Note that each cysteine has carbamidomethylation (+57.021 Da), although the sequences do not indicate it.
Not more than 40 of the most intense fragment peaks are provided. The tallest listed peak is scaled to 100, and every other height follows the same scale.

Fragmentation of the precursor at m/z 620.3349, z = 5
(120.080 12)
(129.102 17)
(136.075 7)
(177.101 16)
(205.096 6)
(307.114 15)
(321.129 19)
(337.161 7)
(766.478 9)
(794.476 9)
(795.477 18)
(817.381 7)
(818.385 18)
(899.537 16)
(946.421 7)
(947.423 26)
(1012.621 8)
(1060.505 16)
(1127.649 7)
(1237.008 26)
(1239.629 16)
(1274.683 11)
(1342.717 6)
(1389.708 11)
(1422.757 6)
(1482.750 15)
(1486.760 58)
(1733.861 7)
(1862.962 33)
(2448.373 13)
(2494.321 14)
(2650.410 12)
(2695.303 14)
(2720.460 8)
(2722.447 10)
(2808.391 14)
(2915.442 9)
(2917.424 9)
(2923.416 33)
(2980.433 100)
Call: GFTAAGVLSAHKIIASSPDM[Oxidation]DLPTVSALRR (fairly high)
Elemental formula: C135H225N39O42S; Calculated monoisotopic mass: 3096.6390 Da; Precursor error: -0.3 ppm; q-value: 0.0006; Protein match: Pyrroline-5-carboxylate reductase 2 (Pycr2, Q922Q4); Location: 18-47; Order taken from the database: G1-F2, T3-A5, G6-V7, L8-S17, P23-R30
Annotation:
(120.080 12) "imm. F"
(129.102 17) "unassigned"
(136.075 7) "unassigned"
(177.101 16) "a2"
(205.096 6) "b2"
(307.114 15) "unassigned"
(321.129 19) "unassigned"
(337.161 7) "unassigned"
(766.478 9) "unassigned"
(794.476 9) "unassigned"
(795.477 18) "unassigned"
(817.381 7) "unassigned"
(818.385 18) "unassigned"
(899.537 16) "y8"
(946.421 7) "unassigned"
(947.423 26) "unassigned"
(1012.621 8) "y9"
(1060.505 16) "unassigned"
(1127.649 7) "y10"
(1237.008 26) "unassigned"
(1239.629 16) "b25-H2O(2+)"
(1274.683 11) "y11"
(1342.717 6) "unassigned"
(1389.708 11) "y12"
(1422.757 6) "y13-CH4SO"
(1482.750 15) "unassigned"
(1486.760 58) "y13"
(1733.861 7) "unassigned"
(1862.962 33) "unassigned"
(2448.373 13) "unassigned"
(2494.321 14) "y23"
(2650.410 12) "y25"
(2695.303 14) "unassigned"
(2720.460 8) "unassigned"
(2722.447 10) "unassigned"
(2808.391 14) "unassigned"
(2915.442 9) "unassigned"
(2917.424 9) "unassigned"
(2923.416 33) "unassigned"
(2980.433 100) "unassigned"

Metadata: Organisms in this study: Homo sapiens and Mus musculus. The sample: method: HCD, Orbitrap MS/MS peak list (MaxQuant). Cleavage enzyme: trypsin. The software merged each recognised isotope cluster into one peak at charge 1.